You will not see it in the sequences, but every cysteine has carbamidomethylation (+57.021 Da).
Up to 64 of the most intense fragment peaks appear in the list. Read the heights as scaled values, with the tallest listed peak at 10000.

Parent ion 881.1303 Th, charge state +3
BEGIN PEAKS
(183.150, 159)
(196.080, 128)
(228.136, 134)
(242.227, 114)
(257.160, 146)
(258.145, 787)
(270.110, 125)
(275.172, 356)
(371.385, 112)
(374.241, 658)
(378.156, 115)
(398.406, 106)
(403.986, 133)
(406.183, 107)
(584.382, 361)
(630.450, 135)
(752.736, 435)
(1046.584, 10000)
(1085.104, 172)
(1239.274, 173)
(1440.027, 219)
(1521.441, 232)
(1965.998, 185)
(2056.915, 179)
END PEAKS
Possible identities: no peptide assigned
Observed mass: 2640.369 Da

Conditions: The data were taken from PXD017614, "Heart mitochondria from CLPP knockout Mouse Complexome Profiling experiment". The origin of the sample is Mus musculus. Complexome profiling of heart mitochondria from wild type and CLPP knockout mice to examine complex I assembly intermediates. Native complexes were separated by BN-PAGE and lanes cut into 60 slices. Sample details: material: heart mitochondria; extract: digitonin, BN-PAGE gel slices. The proteins underwent trypsin digestion. Which instrument? Q Exactive. These are deconvoluted peaks, so an ion of higher charge, the precursor included, can appear at its 1+ m/z.